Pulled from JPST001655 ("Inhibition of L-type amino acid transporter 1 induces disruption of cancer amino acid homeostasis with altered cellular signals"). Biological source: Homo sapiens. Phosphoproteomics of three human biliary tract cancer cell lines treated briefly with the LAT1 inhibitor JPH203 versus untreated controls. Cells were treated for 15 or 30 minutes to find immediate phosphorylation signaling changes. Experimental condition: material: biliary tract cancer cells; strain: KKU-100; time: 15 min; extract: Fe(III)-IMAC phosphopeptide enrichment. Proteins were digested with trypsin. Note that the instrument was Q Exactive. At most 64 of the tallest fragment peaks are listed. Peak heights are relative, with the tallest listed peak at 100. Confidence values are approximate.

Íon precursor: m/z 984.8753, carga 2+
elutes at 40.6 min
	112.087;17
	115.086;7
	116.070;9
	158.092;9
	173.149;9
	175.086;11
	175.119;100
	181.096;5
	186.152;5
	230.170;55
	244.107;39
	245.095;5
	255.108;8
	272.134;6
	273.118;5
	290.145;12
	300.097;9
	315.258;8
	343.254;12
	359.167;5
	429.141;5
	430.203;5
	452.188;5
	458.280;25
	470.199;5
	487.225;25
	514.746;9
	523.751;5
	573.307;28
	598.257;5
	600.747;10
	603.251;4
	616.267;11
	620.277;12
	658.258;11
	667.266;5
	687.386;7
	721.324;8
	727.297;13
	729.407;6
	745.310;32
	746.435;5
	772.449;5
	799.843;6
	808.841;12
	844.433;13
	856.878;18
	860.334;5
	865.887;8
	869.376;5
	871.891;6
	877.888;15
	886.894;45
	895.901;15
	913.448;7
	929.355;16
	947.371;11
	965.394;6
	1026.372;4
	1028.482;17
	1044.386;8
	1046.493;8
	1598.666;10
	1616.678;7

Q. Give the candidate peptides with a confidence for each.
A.
1) [TMT6plex]-IDDRDS[Phospho]DEEGAS[Phospho]DR, 0.99

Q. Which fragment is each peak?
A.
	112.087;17 immonium R-NH3
	115.086;7 n/a
	116.070;9 n/a
	158.092;9 y1-NH3
	173.149;9 n/a
	175.086;11 n/a
	175.119;100 y1
	181.096;5 n/a
	186.152;5 n/a
	230.170;55 whole tag
	244.107;39 n/a
	245.095;5 n/a
	255.108;8 n/a
	272.134;6 y2-H2O
	273.118;5 y2-NH3
	290.145;12 y2
	300.097;9 n/a
	315.258;8 a1
	343.254;12 b1
	359.167;5 y3-H3PO4
	429.141;5 n/a
	430.203;5 y4-H3PO4
	452.188;5 n/a
	458.280;25 b2
	470.199;5 n/a
	487.225;25 y5-H3PO4
	514.746;9 b7-H3PO4 2+
	523.751;5 n/a
	573.307;28 b3
	598.257;5 n/a
	600.747;10 n/a
	603.251;4 n/a
	616.267;11 y6-H3PO4
	620.277;12 n/a
	658.258;11 n/a
	667.266;5 n/a
	687.386;7 n/a
	721.324;8 n/a
	727.297;13 n/a
	729.407;6 b4
	745.310;32 y7-H3PO4
	746.435;5 n/a
	772.449;5 n/a
	799.843;6 n/a
	808.841;12 n/a
	844.433;13 b5
	856.878;18 n/a
	860.334;5 y8-H3PO4
	865.887;8 n/a
	869.376;5 n/a
	871.891;6 n/a
	877.888;15 n/a
	886.894;45 n/a
	895.901;15 n/a
	913.448;7 b6-H3PO4
	929.355;16 n/a
	947.371;11 n/a
	965.394;6 n/a
	1026.372;4 n/a
	1028.482;17 b7-H3PO4
	1044.386;8 n/a
	1046.493;8 n/a
	1598.666;10 n/a
	1616.678;7 n/a

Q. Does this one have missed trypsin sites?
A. 1 skipped, after R4.

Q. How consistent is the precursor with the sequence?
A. Calc. m/z 984.8748, error +0.5 ppm.

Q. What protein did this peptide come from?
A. ATP-dependent RNA helicase DDX54 (DDX54, Q8TDD1), residues 777 to 790.